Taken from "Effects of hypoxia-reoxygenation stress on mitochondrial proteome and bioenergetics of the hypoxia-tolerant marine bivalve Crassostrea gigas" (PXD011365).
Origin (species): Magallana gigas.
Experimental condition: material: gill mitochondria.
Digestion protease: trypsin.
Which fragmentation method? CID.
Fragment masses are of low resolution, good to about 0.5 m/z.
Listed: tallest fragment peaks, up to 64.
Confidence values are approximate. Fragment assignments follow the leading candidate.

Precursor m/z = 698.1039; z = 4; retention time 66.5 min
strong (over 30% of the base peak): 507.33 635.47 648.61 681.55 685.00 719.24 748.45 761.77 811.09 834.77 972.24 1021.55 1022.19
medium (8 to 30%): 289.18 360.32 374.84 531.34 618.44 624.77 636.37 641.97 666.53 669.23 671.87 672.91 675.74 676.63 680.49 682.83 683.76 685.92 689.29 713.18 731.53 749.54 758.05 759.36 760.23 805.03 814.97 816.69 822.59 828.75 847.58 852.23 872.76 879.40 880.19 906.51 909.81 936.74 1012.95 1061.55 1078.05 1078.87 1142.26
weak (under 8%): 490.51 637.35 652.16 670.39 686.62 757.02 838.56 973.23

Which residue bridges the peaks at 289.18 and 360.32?
The residue mass of alanine (A) is 71.04, which matches the gap of 71.14.

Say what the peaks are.
289.18	y2
360.32	y3
374.84	y6++
507.33	y4
635.47	y5
636.37	y5 iso1
648.61	b18+++
681.55	b19+++
719.24	b20+++
748.45	y6
749.54	y6 iso1
761.77	b21+++
811.09	b22+++
816.69	y14++
834.77	b23+++
847.58	y7
852.23	y15++
879.40	b16++
909.81	y16++
936.74	b17++
972.24	b18++
1021.55	b19++
1078.05	b20++
1142.26	b21++

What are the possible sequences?
1. AHEAFITTTDANDEKINAVLQFANR 0.99

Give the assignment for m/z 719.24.
m/z 719.24: b20+++, the first 20 residues (AHEAFITTTDANDEKINAVL), charge 3+.

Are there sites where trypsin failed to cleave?
n = 1; after K15.

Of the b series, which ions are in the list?
b16, b17, b18, b19, b20, b21, b22 and b23.